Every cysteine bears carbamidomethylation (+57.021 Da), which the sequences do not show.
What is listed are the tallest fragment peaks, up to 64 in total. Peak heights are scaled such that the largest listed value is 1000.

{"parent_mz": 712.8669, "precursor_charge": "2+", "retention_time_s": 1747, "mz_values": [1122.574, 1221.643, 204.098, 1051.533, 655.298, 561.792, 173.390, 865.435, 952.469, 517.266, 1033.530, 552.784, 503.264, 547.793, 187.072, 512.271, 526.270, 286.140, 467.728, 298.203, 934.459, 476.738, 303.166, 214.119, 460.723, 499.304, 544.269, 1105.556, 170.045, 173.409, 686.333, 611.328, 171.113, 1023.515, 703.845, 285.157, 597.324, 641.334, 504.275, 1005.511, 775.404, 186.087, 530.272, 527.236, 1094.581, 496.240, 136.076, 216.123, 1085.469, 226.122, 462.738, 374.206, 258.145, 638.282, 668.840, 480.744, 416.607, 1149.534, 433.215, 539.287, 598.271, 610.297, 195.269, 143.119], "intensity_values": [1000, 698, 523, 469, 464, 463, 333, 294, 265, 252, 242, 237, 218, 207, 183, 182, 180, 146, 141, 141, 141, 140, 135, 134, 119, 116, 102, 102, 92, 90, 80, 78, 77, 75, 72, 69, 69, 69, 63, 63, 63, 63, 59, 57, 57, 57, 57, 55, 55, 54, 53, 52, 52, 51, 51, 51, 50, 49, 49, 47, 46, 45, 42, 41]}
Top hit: GFANHQPLSVAVNA
Assignment confidence: very high
Calculated mass: 1423.7208 Da; Cleavages seen: 7 of 13; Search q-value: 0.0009; Residues the ladder does not order: G1-H5, P7-L8, N13-A14
Identified fragments: {"b11": 1122.574, "b12": 1221.643, "y2": 204.098, "b10": 1051.533, "b6": 655.298, "b11(2+)": 561.792, "b8": 865.435, "b9": 952.469, "b10-H2O(2+)": 517.266, "b10-H2O": 1033.530, "b11-H2O(2+)": 552.784, "y2-NH3": 187.072, "b10(2+)": 526.270, "y3-NH3": 286.140, "b9-H2O(2+)": 467.728, "b9-H2O": 934.459, "b9(2+)": 476.738, "y3": 303.166, "internal VN": 214.119, "b11-NH3": 1105.556, "b12(2+)": 611.328, "internal VA": 171.113, "y3-H2O": 285.157, "y2-H2O": 186.087, "b5": 527.236, "a11": 1094.581, "y4": 374.206, "internal SVA": 258.145, "b8(2+)": 433.215, "internal VA-CO": 143.119}

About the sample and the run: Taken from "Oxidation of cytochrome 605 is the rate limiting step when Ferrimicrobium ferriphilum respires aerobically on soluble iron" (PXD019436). Sample: Ferrimicrobium acidiphilum DSM 19497. Sample conditions: run type: fraction series; strain: DSM 19497; material: cells; fraction: basic reverse phase fraction 09. The proteins had been digested by trypsin. The instrument was Orbitrap Fusion, and the fragmentation method was HCD.